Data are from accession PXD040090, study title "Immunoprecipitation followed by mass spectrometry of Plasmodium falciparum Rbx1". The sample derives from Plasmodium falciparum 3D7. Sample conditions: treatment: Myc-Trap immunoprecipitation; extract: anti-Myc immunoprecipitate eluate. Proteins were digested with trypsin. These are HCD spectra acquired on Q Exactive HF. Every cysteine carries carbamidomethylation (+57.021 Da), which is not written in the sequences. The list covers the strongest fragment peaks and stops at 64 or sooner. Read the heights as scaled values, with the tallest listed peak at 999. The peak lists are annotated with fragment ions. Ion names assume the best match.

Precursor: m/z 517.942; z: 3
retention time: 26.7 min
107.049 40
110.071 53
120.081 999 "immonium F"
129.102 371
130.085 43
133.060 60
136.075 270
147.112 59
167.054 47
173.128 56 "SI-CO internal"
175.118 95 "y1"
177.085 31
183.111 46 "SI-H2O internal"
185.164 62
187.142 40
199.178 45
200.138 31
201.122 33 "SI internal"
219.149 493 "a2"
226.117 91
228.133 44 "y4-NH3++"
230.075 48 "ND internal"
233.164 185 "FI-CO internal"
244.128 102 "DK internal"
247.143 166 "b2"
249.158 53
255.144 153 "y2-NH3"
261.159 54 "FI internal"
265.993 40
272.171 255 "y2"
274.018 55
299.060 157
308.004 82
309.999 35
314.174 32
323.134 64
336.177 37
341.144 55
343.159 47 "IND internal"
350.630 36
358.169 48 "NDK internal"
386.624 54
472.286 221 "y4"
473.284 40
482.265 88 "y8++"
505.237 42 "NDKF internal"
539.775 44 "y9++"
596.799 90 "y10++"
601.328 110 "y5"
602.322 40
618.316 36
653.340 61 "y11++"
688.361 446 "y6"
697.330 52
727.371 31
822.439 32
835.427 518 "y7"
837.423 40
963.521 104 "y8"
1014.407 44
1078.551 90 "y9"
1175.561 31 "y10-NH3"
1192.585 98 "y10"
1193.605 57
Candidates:
#1 VFINDKFSESIPR: 0.99
Monoisotopic mass: 1550.8093 Da | Share of listed intensity explained: 67% | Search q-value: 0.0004 | Source protein: Heat shock protein 90, putative (PF3D7_1443900, Q8IL32) | Protein positions: 462-474 | Measured neutral mass: 1550.804 Da